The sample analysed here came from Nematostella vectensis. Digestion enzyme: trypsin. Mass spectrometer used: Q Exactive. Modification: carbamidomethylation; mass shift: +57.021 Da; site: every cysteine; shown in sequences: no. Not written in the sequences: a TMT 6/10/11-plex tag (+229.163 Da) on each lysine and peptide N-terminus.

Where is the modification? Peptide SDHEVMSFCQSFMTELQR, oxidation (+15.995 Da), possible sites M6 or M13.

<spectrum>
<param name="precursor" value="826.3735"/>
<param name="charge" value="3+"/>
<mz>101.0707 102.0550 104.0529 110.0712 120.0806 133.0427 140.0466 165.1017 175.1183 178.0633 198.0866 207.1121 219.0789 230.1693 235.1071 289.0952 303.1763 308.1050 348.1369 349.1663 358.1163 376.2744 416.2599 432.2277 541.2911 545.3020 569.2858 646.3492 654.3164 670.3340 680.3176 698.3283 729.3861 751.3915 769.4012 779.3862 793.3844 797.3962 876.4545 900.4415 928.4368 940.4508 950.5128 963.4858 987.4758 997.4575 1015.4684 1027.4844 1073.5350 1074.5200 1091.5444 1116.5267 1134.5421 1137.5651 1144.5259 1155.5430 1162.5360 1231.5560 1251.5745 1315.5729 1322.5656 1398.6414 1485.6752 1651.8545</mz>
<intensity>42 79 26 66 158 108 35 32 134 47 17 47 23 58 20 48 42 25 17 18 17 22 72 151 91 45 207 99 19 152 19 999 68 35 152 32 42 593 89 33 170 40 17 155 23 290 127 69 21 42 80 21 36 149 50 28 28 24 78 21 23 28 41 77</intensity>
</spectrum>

The modification is on M13: SDHEVMSFCQSFM[Oxidation]TELQR. M13 accounts for b6 at 928.4368, b7 at 1015.4684 and y8 at 1027.4844, which M6 cannot do.

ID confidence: 99%
Assigned peaks:
101.0707 imm. Q
102.0550 imm. E
104.0529 imm. M
110.0712 imm. H
120.0806 imm. F
133.0427 imm. C(cam)
175.1183 y1
207.1121 int SF-CO
219.0789 int MS
230.1693 tag ion
235.1071 int SF
289.0952 int CQ
303.1763 y2
308.1050 int FC
416.2599 y3
432.2277 b2
541.2911 a3
545.3020 y4
569.2858 b3
646.3492 y5
670.3340 a4
680.3176 b4-H2O
698.3283 b4
729.3861 y6-CH4SO
769.4012 a5
779.3862 b5-H2O
793.3844 y6
797.3962 b5
876.4545 y7-CH4SO
900.4415 a6
928.4368 b6
940.4508 y7
963.4858 y8-CH4SO
987.4758 a7
997.4575 b7-H2O
1015.4684 b7
1027.4844 y8
1091.5444 y9-CH4SO
1134.5421 a8
1144.5259 b8-H2O
1155.5430 y9
1162.5360 b8
1251.5745 y10-CH4SO
1315.5729 y10
1322.5656 b9
1398.6414 y11-CH4SO
1485.6752 y12-CH4SO